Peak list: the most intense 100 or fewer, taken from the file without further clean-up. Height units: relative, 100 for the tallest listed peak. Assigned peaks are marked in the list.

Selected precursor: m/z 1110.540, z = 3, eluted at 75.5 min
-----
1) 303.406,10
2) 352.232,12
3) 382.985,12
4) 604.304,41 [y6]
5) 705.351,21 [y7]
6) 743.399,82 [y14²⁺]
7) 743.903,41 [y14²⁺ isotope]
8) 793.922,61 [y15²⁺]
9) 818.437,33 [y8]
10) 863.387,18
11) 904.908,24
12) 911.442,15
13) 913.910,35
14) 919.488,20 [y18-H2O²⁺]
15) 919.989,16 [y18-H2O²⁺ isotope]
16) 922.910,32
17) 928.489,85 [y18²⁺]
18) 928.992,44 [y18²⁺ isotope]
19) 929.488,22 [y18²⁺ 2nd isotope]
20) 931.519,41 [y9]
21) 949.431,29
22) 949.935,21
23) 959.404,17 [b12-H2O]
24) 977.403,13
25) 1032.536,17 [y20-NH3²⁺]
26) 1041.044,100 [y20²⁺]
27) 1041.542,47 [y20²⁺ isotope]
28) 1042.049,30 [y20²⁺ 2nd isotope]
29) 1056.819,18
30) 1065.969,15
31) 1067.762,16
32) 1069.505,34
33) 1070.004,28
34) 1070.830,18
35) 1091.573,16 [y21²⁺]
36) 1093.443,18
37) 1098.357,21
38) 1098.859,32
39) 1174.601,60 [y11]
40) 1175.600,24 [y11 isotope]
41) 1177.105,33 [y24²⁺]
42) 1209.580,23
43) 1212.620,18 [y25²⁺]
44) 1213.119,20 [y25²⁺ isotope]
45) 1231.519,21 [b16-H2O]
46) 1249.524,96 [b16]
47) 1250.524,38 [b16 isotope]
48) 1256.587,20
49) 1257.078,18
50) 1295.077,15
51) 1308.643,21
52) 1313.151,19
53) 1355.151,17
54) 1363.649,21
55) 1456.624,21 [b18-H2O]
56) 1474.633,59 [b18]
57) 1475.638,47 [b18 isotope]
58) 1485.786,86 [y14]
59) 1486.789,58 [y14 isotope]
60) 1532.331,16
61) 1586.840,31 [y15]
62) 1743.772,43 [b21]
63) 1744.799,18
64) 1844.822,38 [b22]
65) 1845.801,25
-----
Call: FGAM[Oxidation]GGGGPSAAGGGTPQPTATPTLN[Deamidated]QLLTSPSSAR
Match confidence: 75%
Alternatives: FGAM[Oxidation]GGGGPSAAGGGTPQPTATPTLNQ[Deamidated]LLTSPSSAR [15%]
Source protein: AT-rich interactive domain-containing protein 1A (Arid1a, A2BH40)

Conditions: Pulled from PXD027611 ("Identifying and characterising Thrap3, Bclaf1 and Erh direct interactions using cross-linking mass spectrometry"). Source species: Mus musculus. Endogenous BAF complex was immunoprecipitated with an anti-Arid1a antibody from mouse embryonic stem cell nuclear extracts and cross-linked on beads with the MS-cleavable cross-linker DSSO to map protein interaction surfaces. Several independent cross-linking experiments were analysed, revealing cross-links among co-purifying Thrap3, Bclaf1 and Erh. Conditions of this sample: strain: mouse embryonic stem cells; material: nuclear extract; treatment: DSSO cross-linking; extract: anti-ARID1A immunoprecipitation, high-pH reversed-phase fractionated. Proteolysis was carried out with trypsin. Spectra were recorded on Orbitrap Fusion Lumos using CID fragmentation.